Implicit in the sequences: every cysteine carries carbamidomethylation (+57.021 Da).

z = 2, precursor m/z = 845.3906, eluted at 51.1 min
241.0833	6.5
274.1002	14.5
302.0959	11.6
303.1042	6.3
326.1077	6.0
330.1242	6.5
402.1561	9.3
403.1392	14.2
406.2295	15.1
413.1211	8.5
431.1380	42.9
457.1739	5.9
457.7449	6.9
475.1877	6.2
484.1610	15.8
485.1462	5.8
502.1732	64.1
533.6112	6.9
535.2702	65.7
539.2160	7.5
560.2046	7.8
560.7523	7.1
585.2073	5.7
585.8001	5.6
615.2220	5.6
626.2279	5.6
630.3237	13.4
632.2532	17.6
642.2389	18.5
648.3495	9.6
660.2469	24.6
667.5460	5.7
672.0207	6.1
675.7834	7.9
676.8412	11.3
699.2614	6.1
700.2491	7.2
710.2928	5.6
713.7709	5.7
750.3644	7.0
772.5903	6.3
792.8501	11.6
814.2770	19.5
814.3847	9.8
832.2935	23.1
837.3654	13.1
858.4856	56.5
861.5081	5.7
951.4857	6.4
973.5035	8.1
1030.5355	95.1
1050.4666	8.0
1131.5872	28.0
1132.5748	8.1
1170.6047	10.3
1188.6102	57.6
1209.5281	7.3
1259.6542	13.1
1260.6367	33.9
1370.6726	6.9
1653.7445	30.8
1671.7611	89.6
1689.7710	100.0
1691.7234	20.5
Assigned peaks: y4 (406.2295), y5 (535.2702), y6 (648.3495), y8 (858.4856), y9 (973.5035), y10 (1030.5355), y11 (1131.5872), y12 (1188.6102), y13 (1259.6542), y13++ (630.3237), b3 (302.0959), b4 (431.1380), b5 (502.1732), b7 (660.2469), b9 (832.2935), y12-H2O (1170.6047), y12-H2O++ (585.8001), y14-H2O (1370.6726), y15-H2O++ (750.3644), b4-H2O (413.1211), b5-H2O (484.1610), b7-H2O (642.2389), b8-H2O (699.2614), b9-H2O (814.2770), a3 (274.1002), a7 (632.2532), prec (1689.7710)
Suggested sequence: DGEEAGTGDPLLEATSK
ID confidence: confident, 99%
Modified residues: none
Error: -4.4 ppm
Bonds covered: 10 of 16
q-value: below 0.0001
Protein match: Hsp90 co-chaperone Cdc37 (CDC37, Q5EAC6)
Residues: 355-371
Species: Bos taurus
Measured neutral mass: 1688.767 Da
Order not fixed by the main ion series: D1-E3, P10-L11, A14-K17

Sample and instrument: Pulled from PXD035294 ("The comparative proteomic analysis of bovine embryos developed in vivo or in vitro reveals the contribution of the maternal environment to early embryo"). Organism of origin: Bos taurus. The study compares the proteome of bovine embryos developed in vivo (recovered from superovulated, inseminated donors) with embryos produced in vitro, to assess the maternal contribution to early development. Pools of 4 grade-1 embryos at five stages (4-6 cell, 8-12 cell, morula, compact morula, blastocyst) were analysed by label-free quantitative nanoLC-MS/MS, with 3-4 pools per origin and stage. Protease for the digest: trypsin. Acquired on timsTOF.